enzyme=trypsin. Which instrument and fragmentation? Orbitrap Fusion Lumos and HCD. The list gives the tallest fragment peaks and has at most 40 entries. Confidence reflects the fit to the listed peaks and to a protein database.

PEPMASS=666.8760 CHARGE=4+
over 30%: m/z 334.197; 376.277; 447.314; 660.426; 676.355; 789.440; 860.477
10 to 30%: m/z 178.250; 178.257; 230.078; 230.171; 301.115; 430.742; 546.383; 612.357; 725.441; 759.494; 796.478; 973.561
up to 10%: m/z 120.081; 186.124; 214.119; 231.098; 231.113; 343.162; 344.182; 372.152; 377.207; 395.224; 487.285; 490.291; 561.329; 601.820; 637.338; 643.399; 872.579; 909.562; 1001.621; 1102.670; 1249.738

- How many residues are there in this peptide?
  It contains 21 residues.

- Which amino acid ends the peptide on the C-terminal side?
  Lysine (K)

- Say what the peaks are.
  376.277 -> y(1) +K(+229.16) | 447.314 -> y(2) +A | 546.383 -> y(3) +V | 660.426 -> y(4) +N | 759.494 -> y(5) +V | 872.579 -> y(6) +L | 1001.621 -> y(7) +E | 1102.670 -> y(8) +T | 1249.738 -> y(9) +F | 377.207 -> b(1) +(+229.16)-M(+15.99) | 490.291 -> b(2) +L | 561.329 -> b(3) +A | 676.355 -> b(4) +D | 789.440 -> b(5) +L | 860.477 -> b(6) +A | 973.561 -> b(7) +I | 643.399 -> y(4)-NH3 | 612.357 -> b(4)-CH4SO | 725.441 -> b(5)-CH4SO | 796.478 -> b(6)-CH4SO | 909.562 -> b(7)-CH4SO | 186.124 -> int. VN-CO | 214.119 -> int. VN | 230.078 -> int. ND | 231.098 -> int. TE | 301.115 -> int. NDA | 343.162 -> int. IND | 344.182 -> int. TEL | 372.152 -> int. NDAA | 120.081 -> immonium F | 230.171 -> whole tag

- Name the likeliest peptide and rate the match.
  * (+229.16)-M(+15.99)LADLAINDAAAFTELVNVAK(+229.16) [99%]

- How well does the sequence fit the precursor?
  Error in ppm: +5.2 (calculated m/z 666.8725).